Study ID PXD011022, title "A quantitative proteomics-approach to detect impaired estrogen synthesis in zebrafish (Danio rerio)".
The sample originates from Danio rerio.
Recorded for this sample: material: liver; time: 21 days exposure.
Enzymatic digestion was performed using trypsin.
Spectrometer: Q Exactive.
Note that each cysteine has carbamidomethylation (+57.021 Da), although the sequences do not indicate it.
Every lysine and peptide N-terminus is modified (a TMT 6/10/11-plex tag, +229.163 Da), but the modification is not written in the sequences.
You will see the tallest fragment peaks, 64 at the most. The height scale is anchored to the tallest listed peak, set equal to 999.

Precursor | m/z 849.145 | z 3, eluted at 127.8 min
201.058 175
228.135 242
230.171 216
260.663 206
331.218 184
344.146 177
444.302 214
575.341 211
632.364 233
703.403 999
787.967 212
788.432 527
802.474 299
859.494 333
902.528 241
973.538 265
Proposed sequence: TIMGAVGEAVSKIDDLVGGLAA, 90%
Formula: C106[13C]8H195N25[15N]2O35S; Backbone bonds with an ion: 8 of 21; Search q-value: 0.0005; Specificity: one end was not made by the enzyme; Residues the ladder does not order: E8-D15, L16-A22
Ions assigned: 331.218 -> b1 | 444.302 -> b2 | 575.341 -> b3 | 632.364 -> b4 | 703.403 -> b5 | 802.474 -> b6 | 859.494 -> b7 | 973.538 -> b15 2+ | 228.135 -> int(GAV) | 344.146 -> int(IDD) | 230.171 -> tag ion